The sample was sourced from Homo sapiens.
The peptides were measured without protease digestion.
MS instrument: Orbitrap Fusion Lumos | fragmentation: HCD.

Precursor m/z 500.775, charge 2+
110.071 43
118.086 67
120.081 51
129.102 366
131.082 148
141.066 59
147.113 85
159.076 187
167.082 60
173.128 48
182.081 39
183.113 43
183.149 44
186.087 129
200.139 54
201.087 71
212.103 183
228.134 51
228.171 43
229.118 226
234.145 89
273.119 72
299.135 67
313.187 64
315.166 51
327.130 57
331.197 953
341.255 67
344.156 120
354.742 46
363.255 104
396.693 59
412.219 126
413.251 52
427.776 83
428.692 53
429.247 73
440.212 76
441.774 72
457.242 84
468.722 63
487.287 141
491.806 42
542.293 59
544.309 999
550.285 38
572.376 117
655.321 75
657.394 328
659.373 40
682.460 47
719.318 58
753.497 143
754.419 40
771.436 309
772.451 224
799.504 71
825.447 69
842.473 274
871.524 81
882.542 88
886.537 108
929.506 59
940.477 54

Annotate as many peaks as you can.
147.11,y1
234.15,y2
331.20,y3
487.29,y5
544.31,y6
657.39,y7
771.44,y8
842.47,y9
929.51,y10
159.08,b2
344.16,b4
457.24,b5
129.10,y1-18
313.19,y3-18
825.45,y9-17
141.07,b2-18
212.10,b3-18
327.13,b4-17
440.21,b5-17
131.08,a2
429.25,a5
186.09,int. AN
200.14,int. NL-28
228.13,int. NL
273.12,int. SAN

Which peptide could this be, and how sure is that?
ASANLGGVPSK (confidence 99%)
Probable second peptide in the scan: KVIKNVAEV, 2+, precursor 500.31. Ions: y1 118.09, b2 228.17, b3 341.26, y6 659.37, b6 682.46, b7 753.50, y8 871.52, b8 882.54